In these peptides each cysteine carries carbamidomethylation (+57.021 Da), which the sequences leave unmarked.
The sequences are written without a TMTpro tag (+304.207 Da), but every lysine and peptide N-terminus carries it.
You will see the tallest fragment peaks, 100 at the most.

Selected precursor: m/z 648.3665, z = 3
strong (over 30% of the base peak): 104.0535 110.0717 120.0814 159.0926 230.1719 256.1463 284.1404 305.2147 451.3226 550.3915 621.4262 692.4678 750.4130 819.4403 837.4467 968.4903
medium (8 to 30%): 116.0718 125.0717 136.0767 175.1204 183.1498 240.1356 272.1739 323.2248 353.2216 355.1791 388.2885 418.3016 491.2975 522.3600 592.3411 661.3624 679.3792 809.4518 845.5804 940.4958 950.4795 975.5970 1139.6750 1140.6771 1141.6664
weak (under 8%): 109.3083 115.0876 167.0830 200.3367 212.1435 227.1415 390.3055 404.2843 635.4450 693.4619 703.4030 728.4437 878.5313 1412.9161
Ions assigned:
mz,ion
451.32,y(1)
550.39,y(2)
621.43,y(3)
692.47,y(4)
975.60,y(6)
491.30,b(1)
592.34,b(2)
679.38,b(3)
750.41,b(4)
837.45,b(5)
968.49,b(6)
661.36,b(3)-H2O
819.44,b(5)-H2O
950.48,b(6)-H2O
809.45,a(5)
940.50,a(6)
256.15,internal PW-CO
284.14,internal PW
355.18,internal PWA
104.05,M immonium
159.09,W immonium
305.21,tag ion
Leading candidate: WTSASMPWAAVK, 99%
Modified residues: only the fixed ones | Elemental formula: C78[13C]14H141N17[15N]4O22S | Theoretical neutral mass: 1942.0632 Da | Intensity explained: 62% | Bond coverage: 10 of 11 | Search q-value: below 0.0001 | Organism: Mus musculus | Residues the ladder does not order: P7-W8

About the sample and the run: Derived from Mus musculus. Sample details: material: medial prefrontal cortex. Protease for the digest: trypsin. Run on Orbitrap Fusion Lumos.